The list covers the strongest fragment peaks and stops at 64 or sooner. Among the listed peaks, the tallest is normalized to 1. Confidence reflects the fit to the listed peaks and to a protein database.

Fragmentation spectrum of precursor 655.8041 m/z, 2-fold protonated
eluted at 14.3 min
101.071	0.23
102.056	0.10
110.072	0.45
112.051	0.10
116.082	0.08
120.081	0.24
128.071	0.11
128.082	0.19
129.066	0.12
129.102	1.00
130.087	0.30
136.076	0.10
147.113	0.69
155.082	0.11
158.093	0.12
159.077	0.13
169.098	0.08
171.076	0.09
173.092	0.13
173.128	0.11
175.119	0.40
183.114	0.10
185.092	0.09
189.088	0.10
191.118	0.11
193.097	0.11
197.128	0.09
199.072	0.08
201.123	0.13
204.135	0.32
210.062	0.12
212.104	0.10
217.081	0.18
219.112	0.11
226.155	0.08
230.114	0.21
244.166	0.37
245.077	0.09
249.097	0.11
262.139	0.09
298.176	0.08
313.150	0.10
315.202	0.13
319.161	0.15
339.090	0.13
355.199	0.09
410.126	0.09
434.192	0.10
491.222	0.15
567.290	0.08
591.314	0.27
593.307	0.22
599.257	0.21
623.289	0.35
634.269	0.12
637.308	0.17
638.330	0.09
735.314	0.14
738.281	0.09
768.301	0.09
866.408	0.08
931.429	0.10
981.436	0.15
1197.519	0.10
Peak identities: 147.113 is y1, 244.166 is y2, 315.202 is y3, 567.290 is y5, 866.408 is y8, 981.436 is y9, 491.222 is y9++, 1197.519 is y11, 599.257 is y11++, 201.123 is b2, 129.102 is y1-H2O, 130.087 is y1-NH3, 226.155 is y2-H2O, 298.176 is y3-NH3, 183.114 is b2-H2O, 173.128 is a2, 101.071 is immonium Q, 102.056 is immonium E, 110.072 is immonium H
Putative peptide: ISEDGNQHDAPK
Match confidence: 99%
Modified residues: none; Intensity explained: 42%; Bond coverage: 8 of 11; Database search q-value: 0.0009; Taxon: Caenorhabditis elegans; Observed mass: 1309.594 Da

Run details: Organisms in this study: Caenorhabditis elegans and Homo sapiens. Proteins were cut into peptides with trypsin. Tandem mass spectra were obtained on Q Exactive HF by means of HCD fragmentation.